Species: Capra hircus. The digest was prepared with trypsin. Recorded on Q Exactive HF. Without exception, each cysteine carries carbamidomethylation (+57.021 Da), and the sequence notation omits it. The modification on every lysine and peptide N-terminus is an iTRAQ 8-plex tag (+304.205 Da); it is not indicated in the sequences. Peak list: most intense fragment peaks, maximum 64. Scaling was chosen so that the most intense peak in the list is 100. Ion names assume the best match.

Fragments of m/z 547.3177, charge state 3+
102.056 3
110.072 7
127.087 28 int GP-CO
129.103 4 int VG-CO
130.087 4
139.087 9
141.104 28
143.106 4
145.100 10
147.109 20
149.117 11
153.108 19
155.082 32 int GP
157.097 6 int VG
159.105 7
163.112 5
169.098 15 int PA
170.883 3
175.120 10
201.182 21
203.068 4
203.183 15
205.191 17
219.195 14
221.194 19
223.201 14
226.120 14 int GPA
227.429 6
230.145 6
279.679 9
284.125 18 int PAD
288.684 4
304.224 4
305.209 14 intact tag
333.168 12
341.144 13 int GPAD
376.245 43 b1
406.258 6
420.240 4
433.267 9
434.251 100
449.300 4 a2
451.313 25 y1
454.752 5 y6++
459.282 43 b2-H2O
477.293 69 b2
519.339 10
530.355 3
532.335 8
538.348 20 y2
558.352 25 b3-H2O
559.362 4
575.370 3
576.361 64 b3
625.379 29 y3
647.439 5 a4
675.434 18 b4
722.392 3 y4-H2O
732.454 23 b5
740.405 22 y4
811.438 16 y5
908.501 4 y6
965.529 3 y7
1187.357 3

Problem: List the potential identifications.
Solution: ATVVGPADSSK
Chance of being right: 99%

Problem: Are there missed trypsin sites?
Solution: None.

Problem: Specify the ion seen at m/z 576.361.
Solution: m/z 576.361 is due to b3, that is, the first 3 residues (ATV), charge 1+.